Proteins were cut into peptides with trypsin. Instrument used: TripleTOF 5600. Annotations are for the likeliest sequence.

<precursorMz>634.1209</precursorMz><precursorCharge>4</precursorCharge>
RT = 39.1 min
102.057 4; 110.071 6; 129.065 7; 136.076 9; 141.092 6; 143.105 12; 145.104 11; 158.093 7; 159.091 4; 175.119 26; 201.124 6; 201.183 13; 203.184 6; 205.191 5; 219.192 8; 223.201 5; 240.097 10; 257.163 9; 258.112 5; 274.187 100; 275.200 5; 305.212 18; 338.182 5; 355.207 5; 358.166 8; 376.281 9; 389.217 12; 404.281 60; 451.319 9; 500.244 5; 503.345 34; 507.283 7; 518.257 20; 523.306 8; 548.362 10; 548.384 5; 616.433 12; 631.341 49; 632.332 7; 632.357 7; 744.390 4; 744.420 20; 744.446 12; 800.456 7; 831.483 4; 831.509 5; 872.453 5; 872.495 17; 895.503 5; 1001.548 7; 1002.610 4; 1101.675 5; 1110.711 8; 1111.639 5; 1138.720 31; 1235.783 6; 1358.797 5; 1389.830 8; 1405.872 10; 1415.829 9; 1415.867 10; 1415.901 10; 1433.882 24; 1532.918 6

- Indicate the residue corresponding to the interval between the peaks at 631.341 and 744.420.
  Here the gap is 113.079, a match for leucine or isoleucine (L/I) with its residue mass of 113.084.

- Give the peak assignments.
  y2 at 274.187 | b1 at 404.281 | y5 at 631.341 | b2 at 503.345 | b8 at 1138.720 | y1 at 175.119 | b11 at 1433.882 | y4 at 518.257 | y6 at 744.420 | cleaved tag at 305.212 | y7 at 872.495 | y3 at 389.217 | b3 at 616.433 | b11-H2O at 1415.867 | y2-NH3 at 257.163 | a1 at 376.281 | y1-NH3 at 158.093 | b12 at 1532.918 | b9 at 1235.783 | int. TV at 201.124 | y4-H2O at 500.244 | b13(2+) at 831.509 | int. PTR at 355.207 | imm. E at 102.057

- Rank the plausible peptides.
  * [iTRAQ8plex]-VVLPTRPAPPTVEQILEDVR, high

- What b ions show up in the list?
  b1, b2, b3, b8, b9, b11, b12 and b13.